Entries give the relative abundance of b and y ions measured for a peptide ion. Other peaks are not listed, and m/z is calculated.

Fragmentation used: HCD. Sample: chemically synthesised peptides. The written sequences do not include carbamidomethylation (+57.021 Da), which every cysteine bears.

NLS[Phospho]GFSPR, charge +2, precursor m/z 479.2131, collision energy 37
175.119 28 y1
228.134 11 b2
253.640 2 y4²⁺
272.172 38 y2
359.204 50 y3
395.133 1 b3
506.272 27 y4
563.294 100 y5
730.292 7 y6

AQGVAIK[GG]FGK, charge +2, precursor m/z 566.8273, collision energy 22
147.113 3 y1
200.103 46 b2
204.134 5 y2
257.124 15 b3
351.203 11 y3
356.193 20 b4
389.235 1 y6²⁺
427.230 8 b5
467.279 7 y8²⁺
531.309 8 y9²⁺
540.314 6 b6
593.341 21 y4
706.425 18 y5
777.462 58 y6
782.452 7 b7
876.530 8 y7
929.520 5 b8
933.552 100 y8
986.542 3 b9

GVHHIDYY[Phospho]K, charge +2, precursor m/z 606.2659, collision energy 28
147.113 14 y1
294.156 42 b3
390.142 21 y2
431.215 14 b4
459.691 21 y6²⁺
528.221 100 y7²⁺
544.299 11 b5
553.206 27 y3
659.326 14 b6
668.233 28 y4
781.317 40 y5
822.389 4 b7
918.376 60 y6
1055.435 4 y7
1065.419 12 b8

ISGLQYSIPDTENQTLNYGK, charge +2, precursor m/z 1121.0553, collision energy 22
204.134 3 y2
258.145 1 b3
367.198 3 y3
371.229 2 b4
481.241 5 y4
499.287 5 b5
594.325 2 y5
662.351 8 b6
695.372 3 y6
749.383 8 b7
862.467 30 b8
935.945 4 y16²⁺
937.474 2 y8
1020.997 2 y18²⁺
1066.516 1 y9
1167.564 3 y10
1282.591 2 y11
1379.644 100 y12
1492.728 7 y13
1579.760 11 y14
1742.823 7 y15

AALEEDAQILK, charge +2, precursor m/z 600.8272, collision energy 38
143.081 55 b2
147.113 45 y1
256.166 30 b3
260.197 52 y2
373.281 40 y3
385.208 4 b4
501.340 18 y4
572.377 55 y5
687.404 43 y6
816.446 92 y7
945.489 100 y8
1058.573 18 y9

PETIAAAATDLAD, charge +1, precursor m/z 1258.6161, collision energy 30
227.103 38 b2
328.150 100 b3
441.234 45 b4
512.271 54 b5
583.309 58 b6
654.346 63 b7
725.383 30 b8
941.457 52 b10

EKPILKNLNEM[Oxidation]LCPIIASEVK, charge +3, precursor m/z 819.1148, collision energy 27
147.113 8 y1
246.181 8 y2
258.145 4 b2
428.761 12 y8²⁺
462.256 11 y4
468.282 3 b4
508.776 8 y9²⁺
533.293 15 y5
581.366 2 b5
638.836 2 y11²⁺
646.377 13 y6
663.858 5 b11²⁺
720.400 4 b12²⁺
759.461 4 y7
800.415 6 b13²⁺
856.514 91 y8
905.484 3 b15²⁺
937.989 9 y16²⁺
994.531 12 y17²⁺
1016.544 35 y9
1051.073 6 y18²⁺
1099.600 100 y19²⁺
1129.629 15 y10
1276.664 3 y11
1405.707 4 y12
1519.750 4 y13
1746.876 3 y15

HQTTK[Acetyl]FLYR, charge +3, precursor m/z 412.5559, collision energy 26
175.119 17 y1
226.137 1 y3²⁺
266.125 25 b2
299.671 4 y4²⁺
319.666 1 b5²⁺
338.182 42 y2
367.172 8 b3
384.724 4 y5²⁺
451.266 62 y3
468.220 8 b4
598.335 100 y4
638.326 22 b5
768.440 9 y5
785.394 7 b6

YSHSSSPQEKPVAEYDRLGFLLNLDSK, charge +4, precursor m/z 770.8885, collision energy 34
147.113 24 y1
234.145 100 y2
251.103 3 b2
349.172 30 y3
373.659 4 b7²⁺
388.162 21 b3
462.256 16 y4
475.194 16 b4
562.226 5 b5
576.299 19 y5
638.375 3 y11²⁺
649.258 26 b6
650.683 4 y17³⁺
689.383 11 y6
695.888 2 y12²⁺
760.362 2 b20³⁺
764.357 3 b14²⁺
777.420 7 y13²⁺
802.467 7 y7
811.432 4 y21³⁺
841.941 5 y14²⁺
874.369 11 b8
877.460 20 y15²⁺
898.464 7 y24³⁺
926.994 11 y16²⁺
975.520 57 y17²⁺
1003.412 14 b9
1006.557 6 y9
1039.568 4 y18²⁺
1104.089 2 y19²⁺
1168.118 2 y20²⁺
1216.645 4 y21²⁺
1275.742 6 y11
1553.832 2 y13
1753.912 2 y15

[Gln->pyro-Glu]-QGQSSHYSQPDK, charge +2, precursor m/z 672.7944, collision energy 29
147.113 23 y1
169.061 1 b2
262.140 12 y2
297.119 21 b3
359.193 100 y3
384.151 4 b4
437.706 12 y7²⁺
481.222 8 y8²⁺
487.251 5 y4
524.738 11 y9²⁺
574.283 24 y5
588.768 2 y10²⁺
608.242 30 b6
737.346 32 y6
771.306 21 b7
858.338 14 b8
874.405 16 y7
961.437 9 y8
986.396 45 b9
1048.469 5 y9
1198.476 12 b11

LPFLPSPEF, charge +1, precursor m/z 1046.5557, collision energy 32
211.144 16 b2
295.129 2 y2
358.213 75 b3
392.182 100 y3
471.297 24 b4
479.214 17 y4
568.349 3 b5
576.266 55 y5
655.381 7 b6
689.350 13 y6
881.477 2 b8
933.472 5 y8